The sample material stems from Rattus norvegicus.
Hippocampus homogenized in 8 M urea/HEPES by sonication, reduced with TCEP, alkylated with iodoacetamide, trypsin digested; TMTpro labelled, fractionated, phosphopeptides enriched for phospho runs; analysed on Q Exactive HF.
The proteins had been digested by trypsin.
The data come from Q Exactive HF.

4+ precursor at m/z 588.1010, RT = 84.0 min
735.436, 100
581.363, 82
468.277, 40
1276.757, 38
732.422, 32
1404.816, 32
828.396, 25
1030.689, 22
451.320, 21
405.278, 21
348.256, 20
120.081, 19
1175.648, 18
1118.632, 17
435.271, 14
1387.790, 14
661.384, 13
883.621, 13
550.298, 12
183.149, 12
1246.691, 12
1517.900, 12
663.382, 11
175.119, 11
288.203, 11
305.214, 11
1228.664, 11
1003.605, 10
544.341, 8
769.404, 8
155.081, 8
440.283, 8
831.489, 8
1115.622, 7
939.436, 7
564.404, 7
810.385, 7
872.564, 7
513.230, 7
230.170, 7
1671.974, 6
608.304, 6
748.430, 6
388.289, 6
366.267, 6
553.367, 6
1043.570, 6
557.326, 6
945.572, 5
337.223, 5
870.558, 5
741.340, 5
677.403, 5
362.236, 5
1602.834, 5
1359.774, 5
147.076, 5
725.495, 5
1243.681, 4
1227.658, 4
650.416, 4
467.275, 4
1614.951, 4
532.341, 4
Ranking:
1) [TMTpro]-YLPGPLQDMFK[TMTpro]K[TMTpro]	confident, 99%
Share of listed intensity explained: 52%
Backbone bonds with an ion: 10 of 11
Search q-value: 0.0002
Neutral mass: 2348.375 Da
What each peak is:
735.436, 100 = b4
581.363, 82 = b2
468.277, 40 = b1
1276.757, 38 = y5
732.422, 32 = none
1404.816, 32 = y6
828.396, 25 = none
1030.689, 22 = y3
451.320, 21 = y1
405.278, 21 = none
348.256, 20 = none
120.081, 19 = imm F
1175.648, 18 = none
1118.632, 17 = none
435.271, 14 = none
1387.790, 14 = y6-NH3
661.384, 13 = none
883.621, 13 = y2
550.298, 12 = none
183.149, 12 = none
1246.691, 12 = none
1517.900, 12 = y7
663.382, 11 = none
175.119, 11 = none
288.203, 11 = none
305.214, 11 = intact tag
1228.664, 11 = none
1003.605, 10 = none
544.341, 8 = none
769.404, 8 = none
155.081, 8 = int. PG
440.283, 8 = a1
831.489, 8 = none
1115.622, 7 = none
939.436, 7 = none
564.404, 7 = none
810.385, 7 = none
872.564, 7 = none
513.230, 7 = none
230.170, 7 = none
1671.974, 6 = y9
608.304, 6 = int. PGPLQD
748.430, 6 = none
388.289, 6 = none
366.267, 6 = none
553.367, 6 = a2
1043.570, 6 = none
557.326, 6 = none
945.572, 5 = b6
337.223, 5 = none
870.558, 5 = none
741.340, 5 = none
677.403, 5 = none
362.236, 5 = none
1602.834, 5 = none
1359.774, 5 = none
147.076, 5 = none
725.495, 5 = none
1243.681, 4 = none
1227.658, 4 = none
650.416, 4 = a3
467.275, 4 = none
1614.951, 4 = y8
532.341, 4 = none